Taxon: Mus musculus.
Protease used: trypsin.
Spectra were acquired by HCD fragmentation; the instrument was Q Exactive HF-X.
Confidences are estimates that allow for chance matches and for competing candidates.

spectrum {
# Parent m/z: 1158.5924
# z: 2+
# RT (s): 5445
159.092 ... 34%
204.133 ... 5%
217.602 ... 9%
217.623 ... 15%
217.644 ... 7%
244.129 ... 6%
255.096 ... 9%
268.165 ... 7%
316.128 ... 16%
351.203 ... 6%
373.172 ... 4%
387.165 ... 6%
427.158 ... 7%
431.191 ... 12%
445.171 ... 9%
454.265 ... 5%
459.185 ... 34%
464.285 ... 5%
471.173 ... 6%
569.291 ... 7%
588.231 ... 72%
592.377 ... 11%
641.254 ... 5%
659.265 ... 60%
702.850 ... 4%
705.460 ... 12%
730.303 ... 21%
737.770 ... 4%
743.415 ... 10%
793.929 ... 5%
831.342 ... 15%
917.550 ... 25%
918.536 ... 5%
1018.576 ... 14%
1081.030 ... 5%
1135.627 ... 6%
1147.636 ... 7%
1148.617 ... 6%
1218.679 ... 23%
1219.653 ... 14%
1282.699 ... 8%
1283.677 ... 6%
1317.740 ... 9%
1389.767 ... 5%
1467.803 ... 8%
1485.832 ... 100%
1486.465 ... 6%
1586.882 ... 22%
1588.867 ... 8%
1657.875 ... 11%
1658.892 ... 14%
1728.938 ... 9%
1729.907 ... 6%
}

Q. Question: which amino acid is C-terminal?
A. K, lysine.

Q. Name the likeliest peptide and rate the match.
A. (+42.01)-TEWEAATPAVAETPDIKLFGK
Match probability: 99%

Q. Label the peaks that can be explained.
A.
204.133	y2
351.203	y3
464.285	y4
592.377	y5
705.460	y6
917.550	y8
1018.576	y9
1147.636	y10
1218.679	y11
1317.740	y12
1485.832	y14
743.415	y14^2+
1586.882	y15
793.929	y15^2+
1728.938	y17
459.185	b3
588.231	b4
659.265	b5
730.303	b6
831.342	b7
1467.803	y14-18
255.096	b2-18
641.254	b5-18
431.191	a3
244.129	internal AAT
268.165	internal PAV
316.128	internal EW
373.172	internal EAAT
387.165	internal WEA
427.158	internal EWE-18
445.171	internal EWE
454.265	internal PDIK
569.291	internal PAVAET
159.092	immonium W

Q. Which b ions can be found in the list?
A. b3, b4, b5, b6 and b7.

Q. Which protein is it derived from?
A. Small ribosomal subunit protein uS7 (Rps5, P97461), residues 2 to 22.

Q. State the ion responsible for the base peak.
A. The m/z 1485.832 peak is y14, meaning the last 14 residues (PAVAETPDIKLFGK), charge 1+.

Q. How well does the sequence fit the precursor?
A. The error is +0.7 ppm relative to the theoretical m/z of 1158.5915.